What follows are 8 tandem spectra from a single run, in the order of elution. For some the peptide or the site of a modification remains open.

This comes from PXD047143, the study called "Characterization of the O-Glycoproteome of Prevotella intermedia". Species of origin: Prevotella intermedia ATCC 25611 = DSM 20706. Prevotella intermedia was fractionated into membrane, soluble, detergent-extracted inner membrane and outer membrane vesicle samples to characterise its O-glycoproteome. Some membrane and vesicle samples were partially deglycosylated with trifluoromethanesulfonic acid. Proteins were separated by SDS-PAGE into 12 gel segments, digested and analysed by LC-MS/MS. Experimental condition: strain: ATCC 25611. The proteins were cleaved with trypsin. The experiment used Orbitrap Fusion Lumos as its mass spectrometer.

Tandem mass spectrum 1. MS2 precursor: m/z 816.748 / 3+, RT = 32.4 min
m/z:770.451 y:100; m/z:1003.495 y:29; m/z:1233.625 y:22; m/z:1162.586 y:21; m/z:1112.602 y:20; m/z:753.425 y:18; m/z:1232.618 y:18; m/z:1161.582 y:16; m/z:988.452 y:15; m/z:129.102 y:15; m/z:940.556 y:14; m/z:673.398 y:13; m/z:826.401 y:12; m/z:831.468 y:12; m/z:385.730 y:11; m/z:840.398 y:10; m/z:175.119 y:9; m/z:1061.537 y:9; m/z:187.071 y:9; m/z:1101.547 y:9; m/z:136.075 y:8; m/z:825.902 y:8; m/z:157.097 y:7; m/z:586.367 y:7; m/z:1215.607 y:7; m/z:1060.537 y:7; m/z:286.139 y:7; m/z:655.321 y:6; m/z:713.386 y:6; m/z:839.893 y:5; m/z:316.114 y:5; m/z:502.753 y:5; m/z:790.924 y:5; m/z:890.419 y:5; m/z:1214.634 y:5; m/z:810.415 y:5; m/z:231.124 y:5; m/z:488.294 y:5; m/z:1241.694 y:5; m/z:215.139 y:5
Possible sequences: {"VGEEYYKHW[Oxidation]KGDGIPSAIINR": "35%"}
Peak annotations: {"129.102": "a2+", "136.075": "Imm-Y", "157.097": "b2+", "175.119": "y1+", "187.071": "internal GE", "286.139": "b3+", "316.114": "internal GEE", "385.730": "y7++", "586.367": "y5+", "673.398": "y6+", "753.425": "y7-NH3+", "770.451": "y7+", "839.893": "b14++", "840.398": "b14++ iso1", "940.556": "y9+", "988.452": "b8-H2O+", "1112.602": "y11+"}

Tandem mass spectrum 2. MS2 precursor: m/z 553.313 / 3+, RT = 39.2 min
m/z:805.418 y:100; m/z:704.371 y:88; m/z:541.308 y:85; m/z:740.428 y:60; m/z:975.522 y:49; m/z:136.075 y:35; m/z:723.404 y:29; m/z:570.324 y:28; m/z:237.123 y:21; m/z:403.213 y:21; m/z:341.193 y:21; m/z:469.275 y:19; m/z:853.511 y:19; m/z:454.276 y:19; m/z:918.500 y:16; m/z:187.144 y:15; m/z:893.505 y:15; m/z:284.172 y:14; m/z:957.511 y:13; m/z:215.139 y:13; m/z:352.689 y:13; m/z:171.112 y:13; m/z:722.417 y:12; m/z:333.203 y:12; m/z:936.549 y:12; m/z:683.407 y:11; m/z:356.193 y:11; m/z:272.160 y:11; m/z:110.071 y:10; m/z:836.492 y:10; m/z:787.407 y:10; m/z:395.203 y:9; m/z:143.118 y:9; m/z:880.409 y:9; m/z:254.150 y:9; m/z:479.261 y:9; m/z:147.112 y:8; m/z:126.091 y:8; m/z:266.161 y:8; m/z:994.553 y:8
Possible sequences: {"[Acetyl]-KNAITLGLTYSLGHK": "90%"}
Peak annotations: {"110.071": "Imm-H", "136.075": "Imm-Y", "143.118": "a1+", "147.112": "y1+", "171.112": "b1+", "187.144": "internal IT-CO", "215.139": "internal IT", "254.150": "internal TLG-H2O", "266.161": "y2-H2O+", "272.160": "internal TLG", "284.172": "y2+", "333.203": "b6-H2O++", "341.193": "y3+", "352.689": "y6++", "356.193": "b3+", "395.203": "internal SLGH", "403.213": "y7++", "454.276": "y4+", "469.275": "b4+", "479.261": "y9-H2O++", "541.308": "y5+", "570.324": "b5+", "683.407": "b6+", "704.371": "y6+", "722.417": "b7-H2O+", "723.404": "b7-NH3+", "740.428": "b7+", "787.407": "y7-H2O+", "805.418": "y7+", "836.492": "b8-NH3+", "853.511": "b8+", "918.500": "y8+", "936.549": "b9-H2O+", "957.511": "y9-H2O+", "975.522": "y9+"}

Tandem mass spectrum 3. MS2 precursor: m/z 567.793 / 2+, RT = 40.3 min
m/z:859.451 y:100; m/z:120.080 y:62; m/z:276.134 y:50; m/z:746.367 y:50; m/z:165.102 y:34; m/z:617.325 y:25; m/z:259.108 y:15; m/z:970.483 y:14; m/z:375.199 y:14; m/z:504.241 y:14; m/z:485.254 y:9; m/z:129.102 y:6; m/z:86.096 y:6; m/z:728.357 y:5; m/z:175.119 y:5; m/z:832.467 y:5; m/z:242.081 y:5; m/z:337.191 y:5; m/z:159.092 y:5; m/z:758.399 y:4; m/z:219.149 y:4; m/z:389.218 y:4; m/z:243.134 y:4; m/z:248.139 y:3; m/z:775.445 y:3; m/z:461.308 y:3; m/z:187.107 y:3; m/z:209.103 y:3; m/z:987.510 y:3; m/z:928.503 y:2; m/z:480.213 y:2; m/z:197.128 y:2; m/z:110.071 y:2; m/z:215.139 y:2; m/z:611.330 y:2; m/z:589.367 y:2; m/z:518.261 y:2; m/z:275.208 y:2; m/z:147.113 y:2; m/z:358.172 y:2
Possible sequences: {"FQIEIEGE[Methyl]R": "90%"}
Peak annotations: {"86.096": "Imm-L/I", "120.080": "Imm-F", "175.119": "y1+", "215.139": "internal IE-CO", "243.134": "internal IE", "248.139": "a2+", "259.108": "b2-NH3+", "276.134": "b2+", "358.172": "y3-NH3+", "375.199": "y3+", "389.218": "b3+", "485.254": "y8-H2O++", "504.241": "y4+", "518.261": "b4+", "617.325": "y5+", "728.357": "y6-H2O+", "746.367": "y6+", "859.451": "y7+", "970.483": "y8-NH3+", "987.510": "y8+"}

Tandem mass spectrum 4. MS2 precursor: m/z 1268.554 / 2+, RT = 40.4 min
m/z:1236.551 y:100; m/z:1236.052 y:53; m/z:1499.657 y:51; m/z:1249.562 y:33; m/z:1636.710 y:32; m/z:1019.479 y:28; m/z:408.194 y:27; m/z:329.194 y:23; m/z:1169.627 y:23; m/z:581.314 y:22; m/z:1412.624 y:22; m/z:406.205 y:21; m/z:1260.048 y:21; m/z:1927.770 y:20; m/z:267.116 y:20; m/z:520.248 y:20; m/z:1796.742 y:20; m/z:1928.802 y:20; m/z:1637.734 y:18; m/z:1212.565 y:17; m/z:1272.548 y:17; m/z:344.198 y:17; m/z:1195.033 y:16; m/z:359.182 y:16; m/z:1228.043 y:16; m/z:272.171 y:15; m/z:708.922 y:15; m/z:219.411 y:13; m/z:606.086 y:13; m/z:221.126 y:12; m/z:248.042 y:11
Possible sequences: {"M[Oxidation]FLSIMC[Carbamidomethyl]HSYTEEQLENGSSR at M+1": "98%"}
Peak annotations: {"267.116": "a2+", "344.198": "b3-CH4SO+", "406.205": "y4+", "408.194": "b3+", "520.248": "y5+", "1019.479": "y9+", "1236.052": "precursor-CH4SO++", "1236.551": "precursor-CH4SO++ iso1", "1249.562": "y11+", "1412.624": "y12+", "1499.657": "y13+", "1636.710": "y14+", "1796.742": "y15+", "1927.770": "y16+"}

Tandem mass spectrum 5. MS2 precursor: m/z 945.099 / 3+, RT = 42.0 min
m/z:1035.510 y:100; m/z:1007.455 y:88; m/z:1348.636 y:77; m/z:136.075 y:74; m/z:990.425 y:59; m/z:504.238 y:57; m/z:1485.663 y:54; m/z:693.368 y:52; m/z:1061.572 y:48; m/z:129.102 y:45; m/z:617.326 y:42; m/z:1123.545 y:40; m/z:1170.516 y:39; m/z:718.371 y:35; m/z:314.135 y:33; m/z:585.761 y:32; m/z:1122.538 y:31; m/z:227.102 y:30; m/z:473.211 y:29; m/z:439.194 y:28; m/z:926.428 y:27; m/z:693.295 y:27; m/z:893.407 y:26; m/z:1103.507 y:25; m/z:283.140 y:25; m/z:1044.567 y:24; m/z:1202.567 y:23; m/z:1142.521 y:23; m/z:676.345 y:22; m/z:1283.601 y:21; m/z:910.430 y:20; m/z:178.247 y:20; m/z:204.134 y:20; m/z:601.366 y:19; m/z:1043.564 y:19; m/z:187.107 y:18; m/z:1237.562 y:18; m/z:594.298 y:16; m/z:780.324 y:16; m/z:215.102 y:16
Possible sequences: {"NSRN[Deamidated]GYSLNYLSDPESPGYTLGNEGK": "90%", "N[Deamidated]SRNGYSLNYLSDPESPGYTLGNEGK": "10%"}
These differ only in where the modification sits.
Peak annotations under the best match: {"129.102": "y1-H2O+", "136.075": "Imm-Y", "187.107": "y2-NH3+", "204.134": "y2+", "227.102": "internal PE", "314.135": "internal PES", "473.211": "b4+", "504.238": "y5+", "585.761": "b10++", "617.326": "y6+", "693.295": "b6+", "718.371": "y7+", "780.324": "b7+", "893.407": "b8+", "990.425": "b9-NH3+", "1007.455": "b9+", "1035.510": "y10+", "1122.538": "y11+", "1123.545": "y11+ iso1", "1142.521": "a10+", "1170.516": "b10+", "1283.601": "b11+", "1348.636": "y13+", "1485.663": "b13+"}

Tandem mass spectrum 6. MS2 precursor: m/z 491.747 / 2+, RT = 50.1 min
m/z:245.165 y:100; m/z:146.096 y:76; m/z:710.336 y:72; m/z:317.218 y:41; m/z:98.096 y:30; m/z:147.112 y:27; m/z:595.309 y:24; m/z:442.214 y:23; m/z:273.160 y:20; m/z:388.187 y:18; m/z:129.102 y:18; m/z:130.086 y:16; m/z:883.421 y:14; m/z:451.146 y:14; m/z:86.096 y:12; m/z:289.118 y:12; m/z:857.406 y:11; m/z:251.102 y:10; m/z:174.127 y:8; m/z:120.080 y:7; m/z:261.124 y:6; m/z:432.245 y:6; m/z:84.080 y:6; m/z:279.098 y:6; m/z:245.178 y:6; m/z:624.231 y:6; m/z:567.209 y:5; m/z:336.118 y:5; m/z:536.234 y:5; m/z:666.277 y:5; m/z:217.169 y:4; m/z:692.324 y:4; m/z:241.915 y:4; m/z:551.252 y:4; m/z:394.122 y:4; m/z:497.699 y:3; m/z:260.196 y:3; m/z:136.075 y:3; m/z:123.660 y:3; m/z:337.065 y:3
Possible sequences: {"[Delta:H(2)C(2)]-VFDYDGLK": "75%"}
Peak annotations: {"84.080": "Imm-K-NH3", "86.096": "Imm-L/I", "98.096": "a1+", "120.080": "Imm-F", "129.102": "y1-H2O+", "130.086": "y1-NH3+", "136.075": "Imm-Y", "147.112": "y1+", "245.165": "a2+", "251.102": "internal DY-CO", "260.196": "y2+", "273.160": "b2+", "279.098": "internal DY", "317.218": "y3+", "336.118": "internal YDG", "388.187": "b3+", "394.122": "internal DYD", "432.245": "y4+", "451.146": "internal DYDG", "551.252": "b4+", "595.309": "y5+", "666.277": "b5+", "692.324": "y6-H2O+", "710.336": "y6+", "857.406": "y7+"}

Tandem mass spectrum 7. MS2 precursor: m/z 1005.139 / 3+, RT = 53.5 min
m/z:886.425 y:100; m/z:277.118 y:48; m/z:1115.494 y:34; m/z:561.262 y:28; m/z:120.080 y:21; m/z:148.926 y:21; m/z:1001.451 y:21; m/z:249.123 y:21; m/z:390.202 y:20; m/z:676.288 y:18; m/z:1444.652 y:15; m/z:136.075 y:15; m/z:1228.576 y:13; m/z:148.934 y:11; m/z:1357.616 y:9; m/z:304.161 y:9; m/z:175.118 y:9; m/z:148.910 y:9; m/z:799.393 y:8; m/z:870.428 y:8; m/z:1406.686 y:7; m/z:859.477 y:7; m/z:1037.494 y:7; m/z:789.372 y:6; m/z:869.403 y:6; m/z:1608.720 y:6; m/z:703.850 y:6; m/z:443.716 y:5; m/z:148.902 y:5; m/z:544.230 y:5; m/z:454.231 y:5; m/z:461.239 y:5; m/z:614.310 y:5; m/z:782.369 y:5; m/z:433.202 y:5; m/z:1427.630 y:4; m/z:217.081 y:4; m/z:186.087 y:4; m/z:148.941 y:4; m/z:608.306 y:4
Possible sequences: {"FELFAN[Deamidated]GKEIANAYSELNDPIDQEER": "90%"}
Peak annotations: {"120.080": "Imm-F", "136.075": "Imm-Y", "175.118": "y1+", "186.087": "internal AN", "217.081": "internal SE", "249.123": "a2+", "277.118": "b2+", "304.161": "y2+", "390.202": "b3+", "433.202": "y3+", "443.716": "y7++", "454.231": "internal PIDQ", "461.239": "internal ELFA", "544.230": "y4-NH3+", "561.262": "y4+", "608.306": "b5+", "676.288": "y5+", "703.850": "b13++", "789.372": "y6+", "869.403": "y7-NH3+", "886.425": "y7+", "1001.451": "y8+", "1037.494": "b9+", "1115.494": "y9+", "1228.576": "y10+", "1357.616": "y11+", "1406.686": "b13+", "1427.630": "y12-NH3+", "1444.652": "y12+"}

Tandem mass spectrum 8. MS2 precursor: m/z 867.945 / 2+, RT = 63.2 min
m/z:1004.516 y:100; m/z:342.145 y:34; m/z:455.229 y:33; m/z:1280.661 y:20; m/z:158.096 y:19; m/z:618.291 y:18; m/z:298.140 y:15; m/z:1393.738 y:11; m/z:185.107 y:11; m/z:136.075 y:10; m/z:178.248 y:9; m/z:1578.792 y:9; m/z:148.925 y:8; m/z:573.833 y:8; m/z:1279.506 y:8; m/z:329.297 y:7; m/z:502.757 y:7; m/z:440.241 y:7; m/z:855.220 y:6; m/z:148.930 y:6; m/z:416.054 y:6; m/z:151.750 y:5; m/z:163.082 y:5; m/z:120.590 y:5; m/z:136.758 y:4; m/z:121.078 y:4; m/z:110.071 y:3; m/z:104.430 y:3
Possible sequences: {"[Delta:H(2)C(2)]-WEIYIPQELAYGAR": "40%"}
Peak annotations: {"136.075": "Imm-Y", "185.107": "a1+", "342.145": "b2+", "455.229": "b3+", "502.757": "y9++", "618.291": "b4+", "1004.516": "y9+", "1280.661": "y11+", "1393.738": "y12+"}